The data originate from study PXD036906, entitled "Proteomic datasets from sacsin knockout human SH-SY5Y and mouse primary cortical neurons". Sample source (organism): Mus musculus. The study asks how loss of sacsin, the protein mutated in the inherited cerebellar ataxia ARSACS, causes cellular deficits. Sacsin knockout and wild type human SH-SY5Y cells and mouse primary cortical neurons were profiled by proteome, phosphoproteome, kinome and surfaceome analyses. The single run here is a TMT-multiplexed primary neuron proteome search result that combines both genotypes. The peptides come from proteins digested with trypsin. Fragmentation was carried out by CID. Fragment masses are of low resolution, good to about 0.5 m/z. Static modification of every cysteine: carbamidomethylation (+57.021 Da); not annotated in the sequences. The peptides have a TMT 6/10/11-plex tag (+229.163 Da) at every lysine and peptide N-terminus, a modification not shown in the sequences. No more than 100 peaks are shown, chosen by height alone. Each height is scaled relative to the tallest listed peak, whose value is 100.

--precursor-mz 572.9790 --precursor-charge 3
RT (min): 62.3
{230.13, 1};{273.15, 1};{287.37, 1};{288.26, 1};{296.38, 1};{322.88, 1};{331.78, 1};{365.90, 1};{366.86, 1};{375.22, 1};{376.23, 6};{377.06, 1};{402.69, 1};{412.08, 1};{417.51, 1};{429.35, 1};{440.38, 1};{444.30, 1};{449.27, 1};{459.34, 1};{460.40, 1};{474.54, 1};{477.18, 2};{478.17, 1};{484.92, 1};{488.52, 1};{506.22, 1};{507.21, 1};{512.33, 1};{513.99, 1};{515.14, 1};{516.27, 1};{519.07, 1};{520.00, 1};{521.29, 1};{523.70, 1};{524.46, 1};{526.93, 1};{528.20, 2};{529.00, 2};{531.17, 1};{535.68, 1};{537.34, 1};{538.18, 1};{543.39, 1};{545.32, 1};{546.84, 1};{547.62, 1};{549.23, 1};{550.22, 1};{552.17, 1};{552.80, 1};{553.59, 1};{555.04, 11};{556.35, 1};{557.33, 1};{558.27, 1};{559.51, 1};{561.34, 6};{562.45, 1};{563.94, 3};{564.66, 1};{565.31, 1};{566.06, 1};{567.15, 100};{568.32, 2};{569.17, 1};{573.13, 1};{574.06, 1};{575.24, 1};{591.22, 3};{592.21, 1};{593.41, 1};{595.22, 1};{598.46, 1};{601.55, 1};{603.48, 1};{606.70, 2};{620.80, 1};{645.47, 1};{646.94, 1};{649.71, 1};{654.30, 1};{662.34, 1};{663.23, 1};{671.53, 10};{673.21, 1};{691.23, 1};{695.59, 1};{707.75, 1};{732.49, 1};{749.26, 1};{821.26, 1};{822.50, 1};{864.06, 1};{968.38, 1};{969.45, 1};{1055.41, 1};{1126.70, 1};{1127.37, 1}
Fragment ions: 376.23 y1, 591.22 y3, 563.94 b8²⁺, 555.04 b8-H2O²⁺ or b8-NH3²⁺, 671.53 b10²⁺ or y10-NH3²⁺, 567.15 parent-H2O³⁺, 377.06 y1 iso1, 592.21 y3 iso1
Matches: {"EEVSFFSANTK": "99%"}
Modified residues: only the fixed ones | Molecular formula: C72[13C]8H123N15[15N]2O24 | Calculated mass: 1715.9136 Da | Explained intensity: 73% | Backbone bonds with an ion: 2 of 10 | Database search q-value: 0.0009 | Protein's organism: Mus musculus | Order not fixed by the main ion series: E1-A8, N9-T10